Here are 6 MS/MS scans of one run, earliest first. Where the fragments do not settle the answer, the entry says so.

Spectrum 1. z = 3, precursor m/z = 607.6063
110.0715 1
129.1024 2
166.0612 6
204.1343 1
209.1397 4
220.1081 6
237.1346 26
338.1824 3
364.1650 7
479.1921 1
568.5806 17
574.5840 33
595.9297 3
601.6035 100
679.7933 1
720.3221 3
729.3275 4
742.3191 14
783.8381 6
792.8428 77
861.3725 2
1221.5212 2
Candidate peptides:
1. VHTGERPYEC(cam)IDC(cam)GK | 90%
Backbone bonds with an ion: 6 of 14
Peak assignments: 204.1343: y2+, 364.1650: y3+, 479.1921: y4+, 742.3191: y12++, 792.8428: y13++, 861.3725: y14++, 574.5840: y14+++, 237.1346: b2+, 338.1824: b3+, 729.3275: b12++, 129.1024: y1-H2O+, 783.8381: y13-H2O++, 720.3221: b12-H2O++, 209.1397: a2+, 601.6035: p-H2O+++, 110.0715: imm. H

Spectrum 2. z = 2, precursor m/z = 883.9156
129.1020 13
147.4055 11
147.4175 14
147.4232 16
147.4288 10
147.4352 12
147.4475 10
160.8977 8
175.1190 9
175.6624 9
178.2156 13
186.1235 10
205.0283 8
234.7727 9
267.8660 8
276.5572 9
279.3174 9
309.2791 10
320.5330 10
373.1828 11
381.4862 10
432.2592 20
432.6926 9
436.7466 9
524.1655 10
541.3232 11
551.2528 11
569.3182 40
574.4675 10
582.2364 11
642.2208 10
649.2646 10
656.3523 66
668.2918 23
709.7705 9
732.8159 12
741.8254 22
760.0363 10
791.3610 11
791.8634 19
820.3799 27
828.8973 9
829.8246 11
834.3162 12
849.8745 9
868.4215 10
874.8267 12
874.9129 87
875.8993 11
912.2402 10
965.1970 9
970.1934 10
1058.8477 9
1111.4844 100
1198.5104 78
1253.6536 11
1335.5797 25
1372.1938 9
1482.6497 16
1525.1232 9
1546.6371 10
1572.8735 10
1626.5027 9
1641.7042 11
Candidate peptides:
1. GKVFHSPSSFQTC(cam)ER | 90%
Backbone bonds with an ion: 6 of 14
Peak assignments: 175.1190: y1+, 1111.4844: y9+, 1198.5104: y10+, 1335.5797: y11+, 668.2918: y11++, 1482.6497: y12+, 741.8254: y12++, 791.3610: y13++, 186.1235: b2+, 432.2592: b4+, 569.3182: b5+, 656.3523: b6+, 732.8159: y12-H2O++, 541.3232: a5+, 874.9129: p-H2O++, 791.8634: y13++ iso1

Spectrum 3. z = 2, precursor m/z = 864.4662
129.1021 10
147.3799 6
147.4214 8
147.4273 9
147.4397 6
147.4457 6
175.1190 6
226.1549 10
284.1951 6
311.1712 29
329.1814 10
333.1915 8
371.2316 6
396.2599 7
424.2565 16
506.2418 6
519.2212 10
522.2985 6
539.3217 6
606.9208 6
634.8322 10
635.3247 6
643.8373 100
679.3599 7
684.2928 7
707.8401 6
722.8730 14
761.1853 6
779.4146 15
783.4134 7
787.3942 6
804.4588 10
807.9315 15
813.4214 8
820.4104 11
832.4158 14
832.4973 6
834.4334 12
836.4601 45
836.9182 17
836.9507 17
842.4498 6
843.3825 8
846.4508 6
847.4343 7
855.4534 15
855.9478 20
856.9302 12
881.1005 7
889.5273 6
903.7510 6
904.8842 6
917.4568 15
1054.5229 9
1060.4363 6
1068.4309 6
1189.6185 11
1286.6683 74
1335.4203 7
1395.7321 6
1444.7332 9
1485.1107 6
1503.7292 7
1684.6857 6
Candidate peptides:
1. GLLSAPPC(cam)TQRITWK | 90%
Backbone bonds with an ion: 6 of 14
Peak assignments: 333.1915: y2+, 1189.6185: y9+, 1286.6683: y10+, 643.8373: y10++, 679.3599: y11++, 1444.7332: y12+, 722.8730: y12++, 779.4146: y13++, 284.1951: b3+, 371.2316: b4+, 539.3217: b6+, 1395.7321: b13+, 129.1021: y1-H2O+, 634.8322: y10-H2O++, 635.3247: y10-NH3++, 424.2565: b5-H2O+, 855.4534: p-H2O++, 855.9478: p-NH3++

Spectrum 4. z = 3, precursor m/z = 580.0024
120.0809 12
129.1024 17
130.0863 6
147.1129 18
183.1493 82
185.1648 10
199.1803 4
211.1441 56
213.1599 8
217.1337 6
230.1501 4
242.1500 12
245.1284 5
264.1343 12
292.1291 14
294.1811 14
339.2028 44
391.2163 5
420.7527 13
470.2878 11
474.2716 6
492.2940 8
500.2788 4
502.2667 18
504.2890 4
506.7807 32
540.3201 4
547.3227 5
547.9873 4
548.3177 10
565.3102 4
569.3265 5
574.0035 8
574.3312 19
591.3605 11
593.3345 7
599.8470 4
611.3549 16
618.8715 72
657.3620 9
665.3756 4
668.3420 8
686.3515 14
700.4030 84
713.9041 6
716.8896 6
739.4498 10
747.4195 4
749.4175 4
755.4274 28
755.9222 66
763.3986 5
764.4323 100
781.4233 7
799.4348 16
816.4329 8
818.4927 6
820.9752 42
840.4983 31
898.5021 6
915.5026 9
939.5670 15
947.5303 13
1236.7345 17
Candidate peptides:
1. PLQYPSIVTKAFVFK | 99%
Backbone bonds with an ion: 12 of 14
Peak assignments: 147.1129: y1+, 294.1811: y2+, 540.3201: y4+, 611.3549: y5+, 739.4498: y6+, 840.4983: y7+, 420.7527: y7++, 939.5670: y8+, 470.2878: y8++, 1236.7345: y11+, 618.8715: y11++, 700.4030: y12++, 764.4323: y13++, 820.9752: y14++, 211.1441: b2+, 339.2028: b3+, 502.2667: b4+, 686.3515: b6+, 799.4348: b7+, 898.5021: b8+, 599.8470: b11++, 129.1024: y1-H2O+, 130.0863: y1-NH3+, 755.4274: y13-H2O++, 755.9222: y13-NH3++, 668.3420: b6-H2O+, 781.4233: b7-H2O+, 713.9041: b13-H2O++, 183.1493: a2+, 474.2716: a4+, 574.0035: p-H2O+++, 574.3312: p-NH3+++, 185.1648: int(IV-CO), 213.1599: int(IV), 230.1501: int(TK), 242.1500: int(LQ), 264.1343: int(QY-CO), 292.1291: int(QY), 120.0809: imm. F

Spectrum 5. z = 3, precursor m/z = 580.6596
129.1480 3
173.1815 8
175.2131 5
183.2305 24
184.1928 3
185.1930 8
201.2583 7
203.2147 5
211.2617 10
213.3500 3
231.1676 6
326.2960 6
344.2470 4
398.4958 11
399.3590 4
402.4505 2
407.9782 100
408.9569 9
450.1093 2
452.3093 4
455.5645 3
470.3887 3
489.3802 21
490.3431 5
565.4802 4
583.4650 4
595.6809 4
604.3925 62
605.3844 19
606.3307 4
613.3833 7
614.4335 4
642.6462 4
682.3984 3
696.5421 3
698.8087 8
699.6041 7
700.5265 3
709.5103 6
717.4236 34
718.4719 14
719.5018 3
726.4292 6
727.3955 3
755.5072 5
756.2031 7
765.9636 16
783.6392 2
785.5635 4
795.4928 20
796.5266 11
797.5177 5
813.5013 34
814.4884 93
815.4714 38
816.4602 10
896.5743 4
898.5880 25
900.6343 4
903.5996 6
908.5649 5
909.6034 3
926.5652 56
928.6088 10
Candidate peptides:
1. DDLLRISIPLDSNLR | 60%
Peak assignments: -

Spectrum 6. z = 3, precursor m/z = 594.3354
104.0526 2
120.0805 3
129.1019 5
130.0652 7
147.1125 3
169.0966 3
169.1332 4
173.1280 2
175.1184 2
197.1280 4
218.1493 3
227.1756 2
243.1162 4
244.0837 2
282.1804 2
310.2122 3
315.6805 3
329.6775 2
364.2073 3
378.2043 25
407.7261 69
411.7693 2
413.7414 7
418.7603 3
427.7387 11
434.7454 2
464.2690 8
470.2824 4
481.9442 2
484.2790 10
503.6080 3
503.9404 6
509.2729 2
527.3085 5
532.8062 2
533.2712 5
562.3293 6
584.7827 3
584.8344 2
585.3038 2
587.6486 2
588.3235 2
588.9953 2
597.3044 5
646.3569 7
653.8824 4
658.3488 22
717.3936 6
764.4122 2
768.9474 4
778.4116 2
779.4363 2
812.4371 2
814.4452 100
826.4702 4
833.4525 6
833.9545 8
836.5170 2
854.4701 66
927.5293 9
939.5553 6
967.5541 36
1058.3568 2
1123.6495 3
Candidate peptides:
1. ARWLMPVIPALWEAK | 99%
Backbone bonds with an ion: 10 of 14
Peak assignments: 147.1125: y1+, 218.1493: y2+, 533.2712: y4+, 646.3569: y5+, 717.3936: y6+, 814.4452: y7+, 407.7261: y7++, 927.5293: y8+, 464.2690: y8++, 1123.6495: y10+, 562.3293: y10++, 527.3085: b4+, 658.3488: b5+, 329.6775: b5++, 378.2043: b6++, 854.4701: b7+, 427.7387: b7++, 967.5541: b8+, 484.2790: b8++, 532.8062: b9++, 129.1019: y1-H2O+, 826.4702: a7+, 939.5553: a8+, 169.0966: int(PA), 169.1332: int(PV-CO), 197.1280: int(PV), 282.1804: int(IPA), 310.2122: int(PVI), 597.3044: int(PALWE), 104.0526: imm. M

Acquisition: Experimental condition: run type: standard. The method of fragmentation was HCD. Sample: chemically synthesised peptides.